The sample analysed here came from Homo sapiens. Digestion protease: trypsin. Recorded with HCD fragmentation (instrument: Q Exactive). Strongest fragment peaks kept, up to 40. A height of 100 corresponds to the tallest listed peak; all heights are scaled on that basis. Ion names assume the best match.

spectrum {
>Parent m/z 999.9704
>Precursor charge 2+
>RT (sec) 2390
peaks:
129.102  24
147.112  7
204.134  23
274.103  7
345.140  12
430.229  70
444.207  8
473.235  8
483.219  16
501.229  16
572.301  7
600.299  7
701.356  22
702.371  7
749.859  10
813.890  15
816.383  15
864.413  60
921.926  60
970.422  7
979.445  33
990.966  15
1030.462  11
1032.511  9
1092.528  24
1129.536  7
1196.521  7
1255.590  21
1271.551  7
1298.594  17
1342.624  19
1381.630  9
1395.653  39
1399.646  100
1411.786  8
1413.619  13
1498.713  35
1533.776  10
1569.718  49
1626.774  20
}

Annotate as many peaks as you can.
mz,ion
147.112,y1
204.134,y2
430.229,y4
701.356,y6
816.383,y7
979.445,y8
1092.528,y9
1255.590,y10
1342.624,y11
1399.646,y12
1498.713,y13
749.859,y13^2
1626.774,y15
813.890,y15^2
864.413,y16^2
921.926,y17^2
501.229,b6
600.299,b7
1298.594,b13
1569.718,b15
1381.630,y12-H2O
483.219,b6-H2O
129.102,a2
473.235,a6
572.301,a7
990.966,parent-H2O^2
274.103,int N[Deamidated]TG
345.140,int N[Deamidated]TGA

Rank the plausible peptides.
GVN[Deamidated]TGAVGSYIYDRDPEGK
Confidence: 99%
Alternative assignments: none

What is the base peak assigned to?
The signal at m/z 1399.646 corresponds to y12, namely the last 12 residues (GSYIYDRDPEGK), charge 1+.

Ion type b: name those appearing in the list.
b6, b7, b13 and b15.